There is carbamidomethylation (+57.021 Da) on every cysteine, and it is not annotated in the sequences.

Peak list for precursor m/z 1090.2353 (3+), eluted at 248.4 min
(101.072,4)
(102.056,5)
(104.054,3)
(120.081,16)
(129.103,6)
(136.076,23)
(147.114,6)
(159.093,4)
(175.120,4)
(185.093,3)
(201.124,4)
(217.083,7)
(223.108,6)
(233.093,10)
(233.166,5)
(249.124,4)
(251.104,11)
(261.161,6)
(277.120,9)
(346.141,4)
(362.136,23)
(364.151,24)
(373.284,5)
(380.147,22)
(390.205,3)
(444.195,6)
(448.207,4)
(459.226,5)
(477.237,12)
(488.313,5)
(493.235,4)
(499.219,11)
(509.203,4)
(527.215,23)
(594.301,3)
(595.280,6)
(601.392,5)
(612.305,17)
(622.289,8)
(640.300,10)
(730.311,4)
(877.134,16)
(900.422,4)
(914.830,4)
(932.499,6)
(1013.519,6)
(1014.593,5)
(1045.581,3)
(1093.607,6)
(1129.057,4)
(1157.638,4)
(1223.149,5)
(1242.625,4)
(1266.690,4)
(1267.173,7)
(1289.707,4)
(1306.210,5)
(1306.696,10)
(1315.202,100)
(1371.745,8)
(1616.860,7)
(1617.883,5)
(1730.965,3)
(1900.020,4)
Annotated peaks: 147.114 y1, 373.284 y3, 488.313 y4, 601.392 y5, 932.499 y8, 1045.581 y9, 1093.607 y20++, 1157.638 y21++, 1223.149 y22++, 1266.690 y23++, 1315.202 y24++, 1371.745 y25++, 251.104 b2, 380.147 b3, 527.215 b4, 640.300 b5, 129.103 y1-H2O, 1306.210 y24-H2O++, 1306.696 y24-NH3++, 233.093 b2-H2O, 362.136 b3-H2O, 509.203 b4-H2O, 622.289 b5-H2O, 223.108 a2, 499.219 a4, 612.305 a5, 185.093 int(PS), 201.124 int(LS), 217.083 int(SE), 233.166 int(FL-CO), 249.124 int(EF-CO), 261.161 int(FL), 277.120 int(EF), 346.141 int(SEF-H2O), 364.151 int(SEF), 390.205 int(EFL), 444.195 int(PSMQ), 477.237 int(SEFL), 101.072 imm(Q), 102.056 imm(E), 104.054 imm(M), 120.081 imm(F), 136.076 imm(Y)
Top hit: YSEFLPSMQSAQGLITQVDKLSEDIDLLK
Certainty: very strong, 99%
Modifications: none; Calculated monoisotopic mass: 3267.6585 Da; Precursor mass error: +7.8 ppm; Bonds covered: 14 of 28; Protein: Centromere/kinetochore protein zw10 homolog (ZW10, O43264); Position in protein: 46-74; Taxon: Homo sapiens; Measured neutral mass: 3267.684 Da

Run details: Source organism: Homo sapiens. Conditions of this sample: material: cell line; strain: TYKNU. Enzymatic digestion was performed using trypsin. Dissociation method: HCD.